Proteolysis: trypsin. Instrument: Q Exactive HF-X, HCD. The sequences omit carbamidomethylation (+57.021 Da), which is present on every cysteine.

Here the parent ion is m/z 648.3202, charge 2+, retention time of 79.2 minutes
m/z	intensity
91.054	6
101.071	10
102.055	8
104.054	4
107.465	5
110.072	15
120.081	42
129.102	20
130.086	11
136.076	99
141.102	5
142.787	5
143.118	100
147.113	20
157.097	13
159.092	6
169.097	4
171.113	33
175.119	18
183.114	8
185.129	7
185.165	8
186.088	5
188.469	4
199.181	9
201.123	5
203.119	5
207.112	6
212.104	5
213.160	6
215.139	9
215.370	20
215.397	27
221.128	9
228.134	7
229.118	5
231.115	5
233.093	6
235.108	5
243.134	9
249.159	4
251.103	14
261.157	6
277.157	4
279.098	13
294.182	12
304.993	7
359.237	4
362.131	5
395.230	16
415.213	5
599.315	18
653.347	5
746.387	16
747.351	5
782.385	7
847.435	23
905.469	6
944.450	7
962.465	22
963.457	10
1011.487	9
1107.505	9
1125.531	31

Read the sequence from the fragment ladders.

The neutral mass calculated from the precursor m/z 648.3202 and charge 2+ is 1294.626 Da.

y series from the C-terminal end, starting value H2O + H+ (19.018):
y1 147.113: +128.095 = K
y2 294.182: +147.069 = F
y3 395.230: +101.048 = T
y5 599.315: +204.085 = a gap consistent with F + G
y6 746.387: +147.072 = F
y7 847.435: +101.048 = T
y8 962.465: +115.030 = D
y9 1125.531: +163.066 = Y
Gap from the last y ion to MH+: 170.10 = a gap consistent with A + V, or G + L/I

Sequence with mass gaps: [170.10]YDTF[204.085]TFK.

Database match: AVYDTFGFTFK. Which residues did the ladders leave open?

Gap 170.10 -> AV (170.106)
Gap 204.085 -> GF (204.090)
The peptide's calculated mass is 1294.623 Da.

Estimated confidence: almost certain
Annotated peaks: {"147.113": "y1 +K", "294.182": "y2 +F", "395.230": "y3 +T", "599.315": "y5 +GF", "746.387": "y6 +F", "847.435": "y7 +T", "962.465": "y8 +D", "1125.531": "y9 +Y", "171.113": "b2 +AV", "129.102": "y1-H2O", "130.086": "y1-NH3", "277.157": "y2-NH3", "415.213": "y7-H2O 2+", "944.450": "y8-H2O", "1107.505": "y9-H2O", "143.118": "a2", "251.103": "int(YD-CO)", "279.098": "int(YD)", "120.081": "Imm-F", "136.076": "Imm-Y"}